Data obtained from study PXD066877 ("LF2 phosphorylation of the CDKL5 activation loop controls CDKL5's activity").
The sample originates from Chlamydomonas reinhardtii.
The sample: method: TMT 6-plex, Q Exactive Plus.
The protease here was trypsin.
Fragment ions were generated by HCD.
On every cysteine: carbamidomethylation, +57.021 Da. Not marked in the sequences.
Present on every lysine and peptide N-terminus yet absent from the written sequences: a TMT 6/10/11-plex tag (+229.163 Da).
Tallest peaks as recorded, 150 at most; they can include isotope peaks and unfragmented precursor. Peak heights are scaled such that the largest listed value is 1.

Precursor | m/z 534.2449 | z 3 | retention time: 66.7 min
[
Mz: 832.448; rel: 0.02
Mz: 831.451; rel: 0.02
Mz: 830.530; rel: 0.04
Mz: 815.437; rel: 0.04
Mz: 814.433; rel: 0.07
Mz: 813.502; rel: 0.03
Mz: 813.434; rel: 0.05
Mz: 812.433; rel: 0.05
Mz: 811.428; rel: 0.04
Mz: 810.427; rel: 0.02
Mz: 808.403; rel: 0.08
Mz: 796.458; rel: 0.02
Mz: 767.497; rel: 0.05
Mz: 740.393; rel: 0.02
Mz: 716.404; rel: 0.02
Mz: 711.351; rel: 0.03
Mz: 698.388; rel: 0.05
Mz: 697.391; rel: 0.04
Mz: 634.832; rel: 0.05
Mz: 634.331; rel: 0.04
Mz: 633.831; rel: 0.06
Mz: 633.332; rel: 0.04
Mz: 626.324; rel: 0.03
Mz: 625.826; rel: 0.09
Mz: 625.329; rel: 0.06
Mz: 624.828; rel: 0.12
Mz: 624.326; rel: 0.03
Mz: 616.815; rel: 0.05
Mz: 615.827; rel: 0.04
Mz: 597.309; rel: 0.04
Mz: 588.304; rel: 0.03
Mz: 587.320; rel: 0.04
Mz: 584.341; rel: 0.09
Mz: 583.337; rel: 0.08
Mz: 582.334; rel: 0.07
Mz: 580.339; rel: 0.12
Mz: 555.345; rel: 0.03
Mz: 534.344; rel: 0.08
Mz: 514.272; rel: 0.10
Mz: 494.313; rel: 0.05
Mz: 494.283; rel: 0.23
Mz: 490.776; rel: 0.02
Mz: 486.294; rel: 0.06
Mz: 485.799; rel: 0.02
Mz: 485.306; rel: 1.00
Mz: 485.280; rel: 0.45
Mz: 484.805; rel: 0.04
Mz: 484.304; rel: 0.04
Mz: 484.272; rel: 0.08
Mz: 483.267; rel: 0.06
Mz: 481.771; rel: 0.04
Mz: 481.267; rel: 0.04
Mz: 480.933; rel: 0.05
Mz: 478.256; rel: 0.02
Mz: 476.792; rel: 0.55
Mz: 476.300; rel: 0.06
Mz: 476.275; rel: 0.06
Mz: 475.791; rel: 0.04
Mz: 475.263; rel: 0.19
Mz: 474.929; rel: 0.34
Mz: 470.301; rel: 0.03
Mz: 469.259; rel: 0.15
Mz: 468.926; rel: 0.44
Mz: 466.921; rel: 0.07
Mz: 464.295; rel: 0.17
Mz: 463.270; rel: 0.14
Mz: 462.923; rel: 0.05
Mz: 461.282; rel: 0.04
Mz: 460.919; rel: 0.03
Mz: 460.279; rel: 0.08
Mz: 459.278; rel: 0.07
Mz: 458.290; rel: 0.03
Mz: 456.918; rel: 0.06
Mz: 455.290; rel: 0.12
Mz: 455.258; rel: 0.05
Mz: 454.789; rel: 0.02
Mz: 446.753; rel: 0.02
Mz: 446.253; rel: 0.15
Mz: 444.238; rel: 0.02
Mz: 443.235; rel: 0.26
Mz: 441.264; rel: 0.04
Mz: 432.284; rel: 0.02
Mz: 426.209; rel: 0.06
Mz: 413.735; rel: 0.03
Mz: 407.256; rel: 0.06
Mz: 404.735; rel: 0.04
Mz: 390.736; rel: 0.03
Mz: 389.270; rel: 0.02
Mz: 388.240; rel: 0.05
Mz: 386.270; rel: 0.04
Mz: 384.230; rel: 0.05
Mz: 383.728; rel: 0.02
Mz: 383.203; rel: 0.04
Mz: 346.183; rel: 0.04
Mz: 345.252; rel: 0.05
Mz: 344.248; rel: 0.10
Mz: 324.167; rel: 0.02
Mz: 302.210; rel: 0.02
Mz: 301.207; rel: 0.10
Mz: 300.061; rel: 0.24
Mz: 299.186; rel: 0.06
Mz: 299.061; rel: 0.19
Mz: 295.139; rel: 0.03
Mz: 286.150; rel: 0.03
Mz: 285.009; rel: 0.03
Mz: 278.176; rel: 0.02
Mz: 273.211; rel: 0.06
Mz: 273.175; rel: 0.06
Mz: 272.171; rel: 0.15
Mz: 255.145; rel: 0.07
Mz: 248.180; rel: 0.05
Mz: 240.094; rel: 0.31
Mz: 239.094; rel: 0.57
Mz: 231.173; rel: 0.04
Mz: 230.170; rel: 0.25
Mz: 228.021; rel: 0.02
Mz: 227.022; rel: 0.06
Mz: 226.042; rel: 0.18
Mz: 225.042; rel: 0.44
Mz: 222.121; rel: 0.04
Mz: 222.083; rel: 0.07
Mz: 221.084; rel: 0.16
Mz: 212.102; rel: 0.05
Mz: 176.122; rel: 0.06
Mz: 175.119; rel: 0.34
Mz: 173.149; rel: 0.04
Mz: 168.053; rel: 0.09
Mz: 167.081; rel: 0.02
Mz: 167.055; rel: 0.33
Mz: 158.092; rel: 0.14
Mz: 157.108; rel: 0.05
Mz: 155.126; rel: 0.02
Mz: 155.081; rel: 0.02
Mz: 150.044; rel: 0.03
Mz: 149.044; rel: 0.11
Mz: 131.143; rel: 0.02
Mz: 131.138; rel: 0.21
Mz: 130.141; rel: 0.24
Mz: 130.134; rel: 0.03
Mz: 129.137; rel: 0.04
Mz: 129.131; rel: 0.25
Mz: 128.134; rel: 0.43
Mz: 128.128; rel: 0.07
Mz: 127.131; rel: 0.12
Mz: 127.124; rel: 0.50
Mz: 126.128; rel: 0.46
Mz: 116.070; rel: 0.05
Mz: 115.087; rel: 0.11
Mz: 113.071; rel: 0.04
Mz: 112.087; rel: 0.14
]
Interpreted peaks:
175.119	y1 +R
346.183	y4 +GGG
443.235	y5 +P
222.121	y5++
514.272	y6 +A
301.207	b1 +A
157.108	y1-H2O
158.092	y1-NH3
426.209	y5-NH3
597.309	y7-H3PO4
711.351	y8-H3PO4
808.403	y9-H3PO4
441.264	b3-H3PO4
299.186	b4-H3PO4++
404.735	b6-H3PO4++
273.211	a1
344.248	a2
112.087	immonium R-NH3
230.170	cleaved tag
126.128	reporter
127.124	reporter
127.131	reporter
128.128	reporter
128.134	reporter
129.131	reporter
129.137	reporter
130.134	reporter
130.141	reporter
131.138	reporter
131.143	reporter
176.122	y1 iso1
231.173	cleaved tag iso1
302.210	b1 iso1
444.238	y5 iso1
Top candidate: AAS[+79.9663]RPNT[+79.9663]APGGGR, probability 90%
Modified residues: phosphorylation on S3 and phosphorylation on T7
Mass error: +0.4 ppm
Matched intensity: 29%
Backbone bonds with an ion: 5 of 12
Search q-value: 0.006
Protein match: Calmodulin (CHLRE_01g003524v5, A0A2K3E512)
Residues: 651-663
Protein's organism: Chlamydomonas reinhardtii
Measured neutral mass: 1599.713 Da
Order not shown by the fragments: A2-T7